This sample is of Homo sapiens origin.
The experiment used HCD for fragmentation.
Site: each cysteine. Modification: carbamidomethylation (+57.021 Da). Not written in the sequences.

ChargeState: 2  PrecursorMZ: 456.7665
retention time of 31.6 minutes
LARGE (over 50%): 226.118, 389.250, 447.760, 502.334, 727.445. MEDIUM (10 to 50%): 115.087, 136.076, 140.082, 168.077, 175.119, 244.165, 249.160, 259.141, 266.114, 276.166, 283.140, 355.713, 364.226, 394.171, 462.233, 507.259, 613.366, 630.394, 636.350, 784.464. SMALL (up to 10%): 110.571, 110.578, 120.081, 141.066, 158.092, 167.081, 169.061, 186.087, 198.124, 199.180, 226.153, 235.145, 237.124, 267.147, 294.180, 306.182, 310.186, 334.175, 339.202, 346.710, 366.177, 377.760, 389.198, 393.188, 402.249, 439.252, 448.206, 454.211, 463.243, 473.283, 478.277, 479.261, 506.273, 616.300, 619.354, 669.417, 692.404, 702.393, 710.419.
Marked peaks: 158.092 -> a2, 168.077 -> b2-H2O, 169.061 -> b2-NH3, 175.119 -> y1, 186.087 -> b2, 198.124 -> int. PQ-CO, 226.118 -> int. PQ, 259.141 -> y2-NH3, 266.114 -> b3-NH3, 276.166 -> y2, 283.140 -> b3, 339.202 -> int. PQL, 355.713 -> y6-NH3²⁺, 364.226 -> y6²⁺, 389.250 -> y3, 393.188 -> b4-H2O, 394.171 -> b4-NH3, 447.760 -> precursor-H2O²⁺, 502.334 -> y4, 506.273 -> b5-H2O, 507.259 -> b5-NH3, 613.366 -> y5-NH3, 619.354 -> b6-H2O, 630.394 -> y5, 710.419 -> y6-NH3, 727.445 -> y6, 784.464 -> y7
Shortlist:
#1 QGPQLLTR, 99%
PTMs: none | Theoretical neutral mass: 911.5189 Da | Precursor mass error: -0.5 ppm | Matched intensity: 81% | Backbone bonds with an ion: 7 of 7 | Protein: Lactosylceramide 4-alpha-galactosyltransferase (A4GALT, Q9NPC4) | Position in protein: 249-256 | Observed mass: 911.518 Da